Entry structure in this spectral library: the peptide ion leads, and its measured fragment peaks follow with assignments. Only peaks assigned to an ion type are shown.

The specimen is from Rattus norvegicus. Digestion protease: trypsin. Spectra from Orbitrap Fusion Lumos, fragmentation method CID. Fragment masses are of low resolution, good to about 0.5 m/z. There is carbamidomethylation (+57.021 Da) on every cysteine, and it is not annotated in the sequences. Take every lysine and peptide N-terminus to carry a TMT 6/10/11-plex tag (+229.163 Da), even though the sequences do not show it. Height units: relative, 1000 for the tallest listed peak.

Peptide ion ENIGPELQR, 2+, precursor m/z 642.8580
331.2,67 <a1>
359.2,196 <b1>
399.1,44 <y3-NH3>
416.3,425 <y3>
473.2,344 <b2>
558.3,265 <a3>
586.3,488 <b3>
624.2,64 <y5-H2O>
634.0,1000 <parent-H2O 2+>
682.3,51 <y6-NH3>
699.3,431 <y6>
812.5,181 <y7>
841.5,76 <a6>
852.4,44 <b6-NH3>
869.4,906 <b6>
870.4,70 <b6 isotope>
926.5,403 <y8>
927.5,50 <y8 isotope>
982.5,296 <b7>
1110.6,397 <b8>
Estimated probability: 99%

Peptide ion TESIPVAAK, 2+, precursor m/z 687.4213
331.2,41 <b1>
376.2,106 <y1>
432.2,16 <a2>
447.3,107 <y2>
460.3,137 <b2>
518.3,113 <y3>
529.3,33 <b3-H2O>
547.3,278 <b3>
617.4,49 <y4>
632.3,144 <a4>
642.3,159 <b4-H2O>
660.3,556 <b4>
661.3,40 <b4 isotope>
678.4,167 <parent-H2O 2+>
714.4,1000 <y5>
715.4,46 <y5 isotope>
757.4,22 <b5>
827.5,69 <y6>
856.5,89 <b6>
914.6,154 <y7>
915.6,18 <y7 isotope>
927.5,89 <b7>
998.6,65 <b8>
1043.6,66 <y8>
Estimated probability: 99%

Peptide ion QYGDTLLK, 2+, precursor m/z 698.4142
376.3,864 <y1>
489.3,468 <y2>
521.3,179 <b2>
578.2,132 <b3>
602.3,166 <y3>
675.3,111 <b4-H2O>
689.6,1000 <parent-H2O 2+>
693.3,694 <b4>
703.4,423 <y4>
800.4,107 <y5-H2O>
875.4,276 <y6>
907.4,327 <b6>
1020.5,524 <b7>
1038.6,670 <y7>
Estimated probability: 99%